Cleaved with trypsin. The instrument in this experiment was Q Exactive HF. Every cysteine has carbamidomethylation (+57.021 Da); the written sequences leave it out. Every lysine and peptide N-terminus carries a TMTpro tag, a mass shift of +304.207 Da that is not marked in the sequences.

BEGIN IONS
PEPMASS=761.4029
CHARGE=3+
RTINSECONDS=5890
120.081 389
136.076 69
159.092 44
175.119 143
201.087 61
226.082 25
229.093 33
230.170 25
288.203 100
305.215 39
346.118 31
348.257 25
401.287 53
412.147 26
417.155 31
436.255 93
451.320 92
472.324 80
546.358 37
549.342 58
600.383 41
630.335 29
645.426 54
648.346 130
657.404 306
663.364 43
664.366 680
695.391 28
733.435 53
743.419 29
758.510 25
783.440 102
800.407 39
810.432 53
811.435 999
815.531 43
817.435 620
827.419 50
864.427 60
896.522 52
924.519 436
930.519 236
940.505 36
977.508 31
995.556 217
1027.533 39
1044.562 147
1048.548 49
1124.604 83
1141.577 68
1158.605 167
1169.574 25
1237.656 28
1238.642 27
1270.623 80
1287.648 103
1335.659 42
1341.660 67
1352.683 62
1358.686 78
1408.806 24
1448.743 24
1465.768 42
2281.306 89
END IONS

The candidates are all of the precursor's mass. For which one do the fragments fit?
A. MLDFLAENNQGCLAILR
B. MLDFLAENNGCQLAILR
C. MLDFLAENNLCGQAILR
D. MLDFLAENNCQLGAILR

The answer is C. Matched b and y ions by option: 18 for A, 18 for B, 22 for C and 18 for D.

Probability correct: 0.99
Interpreted peaks:
175.12 → y1
288.20 → y2
401.29 → y3
472.32 → y4
600.38 → y5
657.40 → y6
817.44 → y7
930.52 → y8
1044.56 → y9
1158.61 → y10
1287.65 → y11
1358.69 → y12
436.26 → b1
549.34 → b2
664.37 → b3
811.44 → b4
924.52 → b5
995.56 → b6
1124.60 → b7
1238.64 → b8
1352.68 → b9
1465.77 → b10
800.41 → y7-NH3
1027.53 → y9-NH3
1141.58 → y10-NH3
1270.62 → y11-NH3
1341.66 → y12-NH3
1335.66 → b9-NH3
1448.74 → b10-NH3
783.44 → a4
896.52 → a5
201.09 → int(AE)
229.09 → int(NN)
346.12 → int(CGQ)
417.16 → int(CGQA)
120.08 → Imm-F
305.22 → intact tag